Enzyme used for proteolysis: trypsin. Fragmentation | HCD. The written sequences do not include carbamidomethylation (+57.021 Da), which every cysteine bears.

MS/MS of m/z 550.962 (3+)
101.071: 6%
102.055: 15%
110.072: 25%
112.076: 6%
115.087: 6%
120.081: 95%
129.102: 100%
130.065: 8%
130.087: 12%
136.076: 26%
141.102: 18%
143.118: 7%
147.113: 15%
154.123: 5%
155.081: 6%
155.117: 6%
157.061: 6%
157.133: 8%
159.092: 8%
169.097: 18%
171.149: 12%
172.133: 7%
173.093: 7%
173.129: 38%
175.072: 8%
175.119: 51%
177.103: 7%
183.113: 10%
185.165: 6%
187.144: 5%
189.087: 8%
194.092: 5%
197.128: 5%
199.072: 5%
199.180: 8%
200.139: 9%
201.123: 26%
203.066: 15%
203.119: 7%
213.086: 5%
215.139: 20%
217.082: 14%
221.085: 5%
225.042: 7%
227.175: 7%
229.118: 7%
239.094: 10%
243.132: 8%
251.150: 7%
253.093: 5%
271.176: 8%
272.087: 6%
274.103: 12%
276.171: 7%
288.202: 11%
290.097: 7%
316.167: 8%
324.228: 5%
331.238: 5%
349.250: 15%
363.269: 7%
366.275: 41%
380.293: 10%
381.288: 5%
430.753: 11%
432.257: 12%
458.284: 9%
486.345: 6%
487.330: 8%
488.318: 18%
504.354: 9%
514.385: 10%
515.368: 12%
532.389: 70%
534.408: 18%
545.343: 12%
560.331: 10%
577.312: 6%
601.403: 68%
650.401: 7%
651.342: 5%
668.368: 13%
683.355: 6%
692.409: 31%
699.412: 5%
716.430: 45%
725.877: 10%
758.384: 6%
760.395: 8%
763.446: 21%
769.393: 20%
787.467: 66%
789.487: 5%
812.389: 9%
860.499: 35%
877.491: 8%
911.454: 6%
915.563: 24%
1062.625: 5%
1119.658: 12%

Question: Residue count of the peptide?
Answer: Peptide length = 15 residues.

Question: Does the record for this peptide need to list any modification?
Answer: Yes, deamidation on N10.

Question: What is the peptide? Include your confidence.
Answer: ISDSEGFKAN[Deamidated]LSLLR, near certain, 99%

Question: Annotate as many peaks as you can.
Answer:
102.055,imm. E
120.081,imm. F
173.129,a2
175.119,y1
183.113,b2-H2O
201.123,b2
271.176,y2-NH3
272.087,int. SDS-H2O
274.103,int. SEG
288.202,y2
290.097,int. SDS
458.284,y8^2
488.318,y4
560.331,y10^2
601.403,y5
668.368,y12^2
716.430,y6
725.877,y13^2
760.395,y14-H2O^2
769.393,y14^2
787.467,y7
915.563,y8
1062.625,y9
1119.658,y10

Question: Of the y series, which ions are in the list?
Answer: y1, y2, y4, y5, y6, y7, y8, y9, y10, y12, y13 and y14.

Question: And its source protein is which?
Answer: Splicing factor, proline- and glutamine-rich (SFPQ, P23246), residues 272 to 286.

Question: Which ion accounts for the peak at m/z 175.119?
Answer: m/z 175.119 is assigned as y1, that is, the last residue (R), charge 1+.

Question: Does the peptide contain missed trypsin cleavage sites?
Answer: Cleavage did not occur after K8; the total is 1.